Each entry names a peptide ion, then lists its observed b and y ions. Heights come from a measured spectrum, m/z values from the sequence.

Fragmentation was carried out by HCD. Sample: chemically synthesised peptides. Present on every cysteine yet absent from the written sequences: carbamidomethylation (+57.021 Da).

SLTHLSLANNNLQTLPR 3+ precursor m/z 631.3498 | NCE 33
175.119 291 y1
201.123 254 b2
272.172 703 y2
364.227 22 y6^2+
385.256 226 y3
439.230 112 b4
486.303 865 y4
526.280 67 b10^2+
552.314 226 b5
583.302 101 b11^2+
614.362 999 y5
639.346 164 b6
639.844 79 b12^2+
727.446 306 y6
752.430 162 b7
754.397 30 b14^2+
823.467 219 b8
841.489 130 y7
937.510 156 b9
955.532 45 y8
1051.553 94 b10
1165.596 98 b11

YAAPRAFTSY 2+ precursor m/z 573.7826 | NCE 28
182.081 479 y1
235.108 909 b2
269.113 450 y2
306.145 213 b3
370.161 38 y3
389.206 13 b7^2+
403.198 16 b4
421.214 43 y7^2+
439.730 24 b8^2+
456.732 64 y8^2+
483.246 17 b9^2+
517.229 9 y4
559.299 21 b5
630.336 39 b6
744.367 32 y6
777.404 185 b7
841.420 999 y7
878.452 482 b8
912.457 956 y8
965.484 403 b9
983.495 391 y9

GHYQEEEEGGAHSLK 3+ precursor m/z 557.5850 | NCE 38
147.113 695 y1
195.088 999 b2
278.166 145 y5^2+
308.130 262 b5^2+
335.188 242 y7^2+
347.229 319 y3
358.151 572 b3
437.172 137 b7^2+
484.288 230 y4
486.210 333 b4
612.346 310 y6
615.252 477 b5
669.368 811 y7
744.295 479 b6
798.410 433 y8
807.363 194 y14^2+
873.337 244 b7

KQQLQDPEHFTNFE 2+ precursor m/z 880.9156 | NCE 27
148.060 65 y1
257.161 130 b2
295.129 237 y2
385.219 134 b3
409.172 60 y3
498.303 134 b4
510.219 111 y4
552.775 344 b9^2+
626.309 182 b10^2+
657.288 126 y5
676.833 407 b11^2+
733.855 769 b12^2+
741.389 999 b6
794.347 229 y6
807.389 819 b13^2+
816.868 72 y13^2+
967.484 218 b8
1020.442 666 y8
1104.543 248 b9
1135.469 259 y9
1251.612 164 b10
1376.612 93 y11

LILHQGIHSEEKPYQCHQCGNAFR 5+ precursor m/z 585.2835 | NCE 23
175.119 98 y1
227.175 999 b2
322.187 59 y2
340.259 125 b3
393.224 92 y3
426.693 350 y7^2+
456.774 151 b8^2+
477.318 74 b4
507.267 57 y4
513.219 263 y12^3+
549.295 52 b14^3+
555.917 80 y13^3+
564.289 406 y5
598.931 89 y14^3+
629.333 72 b11^2+
670.956 322 y16^3+
691.011 422 b17^3+
716.643 180 y17^3+
724.320 272 y6
769.325 199 y12^2+
775.482 101 b7
816.031 209 y20^3+

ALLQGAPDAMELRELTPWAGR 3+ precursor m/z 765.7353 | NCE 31
175.119 135 y1
185.128 356 b2
232.140 22 y2
245.132 39 y4^2+
298.213 83 b3
426.271 36 b4
483.293 32 b5
489.257 49 y4
586.310 74 y5
599.838 100 y10^2+
687.357 42 y6
729.880 29 y12^2+
748.382 56 b14^2+
765.398 431 y13^2+
766.409 999 b8
800.441 44 y7
822.912 30 y14^2+
871.438 845 y15^2+
906.957 184 y16^2+
929.484 43 y8
935.467 793 y17^2+
968.487 34 b10
999.497 264 y18^2+
1056.039 157 y19^2+

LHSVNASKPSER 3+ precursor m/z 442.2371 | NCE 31
175.119 310 y1
244.627 274 y4^2+
251.150 417 b2
338.182 372 b3
391.194 58 y3
444.730 133 y8^2+
488.246 999 y4
537.781 435 y10^2+
551.294 131 b5
606.310 114 y11^2+
616.341 152 y5
622.331 89 b6
703.373 91 y6
774.410 69 y7
888.453 56 y8

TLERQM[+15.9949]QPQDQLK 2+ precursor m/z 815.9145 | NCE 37
147.113 654 y1
215.139 231 b2
260.197 594 y2
388.255 250 y3
452.221 56 b7^2+
500.283 205 b4
503.282 285 y4
622.290 156 b10^2+
628.341 154 b5
728.394 787 y6
775.377 423 b6
903.435 999 b7
1128.547 70 b9
1243.574 436 b10
1371.632 53 b11

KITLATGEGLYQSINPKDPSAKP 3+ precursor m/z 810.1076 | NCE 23
116.071 210 y1
242.186 75 b2
244.166 63 y2
499.287 644 y5
527.355 72 b5
638.351 58 b12^2+
681.867 87 b13^2+
795.430 71 b15^2+
839.462 123 y8
900.960 95 y17^2+
951.484 146 y18^2+
953.505 78 y9
965.518 999 b18^2+
984.572 107 b10
987.002 70 y19^2+
1014.044 69 b19^2+
1057.560 75 b20^2+
1093.079 368 b21^2+
1094.068 345 y21^2+
1150.610 67 y22^2+
1157.126 153 b22^2+

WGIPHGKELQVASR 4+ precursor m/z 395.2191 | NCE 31
167.098 17 y3^2+
175.119 216 y1
216.632 20 y4^2+
244.108 42 b2
262.151 257 y2
333.188 999 y3
340.187 75 b9^3+
357.192 11 b3
375.544 125 y10^3+
407.895 296 y11^3+
432.257 790 y4
464.597 12 y13^3+
494.283 162 y9^2+
509.777 33 b9^2+
560.315 143 y5
562.812 248 y10^2+
611.339 109 y11^2+
648.325 40 b6
673.399 72 y6
802.442 73 y7
930.537 25 y8
987.558 90 y9

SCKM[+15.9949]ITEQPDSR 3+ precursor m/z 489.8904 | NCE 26
175.119 20 y1
237.619 259 y4^2+
248.070 86 b2
262.151 383 y2
301.648 7 y5^2+
318.646 11 b5^2+
369.170 140 b6^2+
376.165 41 b3
377.178 75 y3
416.693 10 y7^2+
433.691 68 b7^2+
474.231 999 y4
497.720 86 b8^2+
523.200 58 b4
602.289 243 y5
610.801 105 y10^2+
636.284 110 b5
690.816 20 y11^2+
731.332 174 y6
737.332 80 b6
832.380 47 y7
866.375 91 b7
994.433 29 b8